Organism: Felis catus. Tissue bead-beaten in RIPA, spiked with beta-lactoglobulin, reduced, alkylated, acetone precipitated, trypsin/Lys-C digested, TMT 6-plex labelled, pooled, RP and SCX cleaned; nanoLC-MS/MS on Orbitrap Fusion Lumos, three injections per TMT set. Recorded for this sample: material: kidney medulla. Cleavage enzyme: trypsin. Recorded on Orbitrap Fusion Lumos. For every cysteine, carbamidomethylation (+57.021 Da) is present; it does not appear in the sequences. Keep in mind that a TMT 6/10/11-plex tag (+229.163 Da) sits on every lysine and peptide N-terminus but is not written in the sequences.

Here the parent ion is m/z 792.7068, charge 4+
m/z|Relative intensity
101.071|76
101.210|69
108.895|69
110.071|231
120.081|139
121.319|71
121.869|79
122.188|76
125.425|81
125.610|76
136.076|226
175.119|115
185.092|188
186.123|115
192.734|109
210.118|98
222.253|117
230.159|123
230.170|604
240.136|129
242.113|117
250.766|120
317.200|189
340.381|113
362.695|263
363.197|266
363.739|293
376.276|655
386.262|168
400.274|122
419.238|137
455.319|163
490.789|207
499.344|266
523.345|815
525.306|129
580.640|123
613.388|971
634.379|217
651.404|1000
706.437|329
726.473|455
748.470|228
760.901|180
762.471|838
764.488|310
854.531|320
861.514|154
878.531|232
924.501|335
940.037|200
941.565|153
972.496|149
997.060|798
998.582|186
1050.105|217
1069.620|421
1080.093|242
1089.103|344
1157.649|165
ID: GLVNLQSGAPKPEENPSLNIQFK
How sure: secure
Calculated mass: 3166.7959 Da
Precursor mass error: +0.7 ppm
Bonds covered: 17 of 22
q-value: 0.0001
From protein: AP-3 complex subunit mu-1 (AP3M1, A0ABI7ZZJ7)
Position in protein: 369-391
Taxon: Felis catus
Order taken from the database: G1-L2, P10-K11, P12-E14, P16-S17
Fragment assignments:
| m/z | ion |
|---|---|
| 101.07 | Q immonium |
| 120.08 | F immonium |
| 185.09 | internal-PS |
| 230.17 | intact tag |
| 376.28 | y1 |
| 400.27 | b2 |
| 455.32 | internal-PK |
| 499.34 | b3 |
| 523.35 | y2 |
| 525.31 | internal-PSLNI |
| 613.39 | b4 |
| 634.38 | y3-17 |
| 651.40 | y3 |
| 726.47 | b5 |
| 762.47 | b11^2 |
| 764.49 | y4 |
| 854.53 | b6 |
| 878.53 | y5 |
| 924.50 | internal-PKPEEN |
| 940.04 | b14^2 |
| 941.57 | b7 |
| 997.06 | b15^2 |
| 998.58 | b8 |
| 1050.11 | y14^2 |
| 1069.62 | b9 |
| 1080.09 | b17-18^2 |
| 1089.10 | b17^2 |
| 1157.65 | y17^2 |